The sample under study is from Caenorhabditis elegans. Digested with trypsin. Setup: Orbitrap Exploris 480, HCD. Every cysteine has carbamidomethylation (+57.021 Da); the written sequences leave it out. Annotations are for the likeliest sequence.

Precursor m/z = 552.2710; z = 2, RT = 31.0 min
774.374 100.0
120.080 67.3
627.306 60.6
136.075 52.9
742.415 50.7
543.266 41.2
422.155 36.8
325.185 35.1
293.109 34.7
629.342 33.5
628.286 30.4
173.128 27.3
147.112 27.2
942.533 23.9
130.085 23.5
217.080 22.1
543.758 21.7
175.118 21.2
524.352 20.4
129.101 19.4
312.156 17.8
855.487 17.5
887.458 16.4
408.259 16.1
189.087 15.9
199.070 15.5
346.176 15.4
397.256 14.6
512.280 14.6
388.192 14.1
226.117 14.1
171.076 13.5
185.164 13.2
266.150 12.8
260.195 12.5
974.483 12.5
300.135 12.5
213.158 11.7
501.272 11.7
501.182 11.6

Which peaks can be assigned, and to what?
y1 +K	147.112
y2 +I	260.195
y3 +H	397.256
y4 +D	512.280
y5 +D	627.306
y6 +F	774.374
y7 +L	887.458
y8 +S	974.483
b2 +ES	217.080
y1-H2O	129.101
y1-NH3	130.085
b2-H2O	199.070
b3-H2O	312.156
a2	189.087
precursor-H2O²⁺	543.266
precursor-NH3²⁺	543.758
F immonium	120.080

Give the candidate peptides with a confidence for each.
ESLFDDHIK
Conf.: 99%
Could also be: none found

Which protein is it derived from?
WW domain-containing protein (tcer-1, Q95PX7), residues 758 to 766.

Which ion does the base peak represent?
That's y6 at m/z 774.374, in other words the last 6 residues (FDDHIK), charge 1+.